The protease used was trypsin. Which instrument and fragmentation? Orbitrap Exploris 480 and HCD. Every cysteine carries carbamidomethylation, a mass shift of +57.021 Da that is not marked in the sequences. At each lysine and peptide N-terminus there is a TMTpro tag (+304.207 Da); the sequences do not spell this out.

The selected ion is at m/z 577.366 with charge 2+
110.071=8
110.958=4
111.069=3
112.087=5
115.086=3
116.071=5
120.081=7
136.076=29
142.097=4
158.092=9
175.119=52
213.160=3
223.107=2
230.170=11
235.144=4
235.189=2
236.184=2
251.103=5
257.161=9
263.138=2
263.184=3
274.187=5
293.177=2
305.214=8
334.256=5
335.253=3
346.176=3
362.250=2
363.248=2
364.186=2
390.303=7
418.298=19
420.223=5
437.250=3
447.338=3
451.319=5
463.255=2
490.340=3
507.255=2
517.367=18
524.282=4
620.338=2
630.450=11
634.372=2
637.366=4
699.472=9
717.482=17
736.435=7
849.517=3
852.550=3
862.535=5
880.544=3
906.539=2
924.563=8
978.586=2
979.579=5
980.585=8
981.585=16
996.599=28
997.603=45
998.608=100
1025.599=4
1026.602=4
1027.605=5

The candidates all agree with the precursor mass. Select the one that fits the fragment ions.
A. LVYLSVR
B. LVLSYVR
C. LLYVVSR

Option B, LVLSYVR. The counts of b and y ions that match are 7 for A, 11 for B and 3 for C.

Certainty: fairly high, 90%
Close rivals: IVLSYVR, very low, 10%
Peak identities (best match):
112.087	Imm-R-NH3
136.076	Imm-Y
158.092	y1-NH3
175.119	y1
257.161	y2-NH3
274.187	y2
305.214	tag ion
346.176	int. LSY-H2O
364.186	int. LSY
390.303	a1
418.298	b1
420.223	y3-NH3
437.250	y3
463.255	int. VLSY
507.255	y4-NH3
517.367	b2
524.282	y4
620.338	y5-NH3
630.450	b3
637.366	y5
699.472	b4-H2O
717.482	b4
736.435	y6
852.550	a5
862.535	b5-H2O
880.544	b5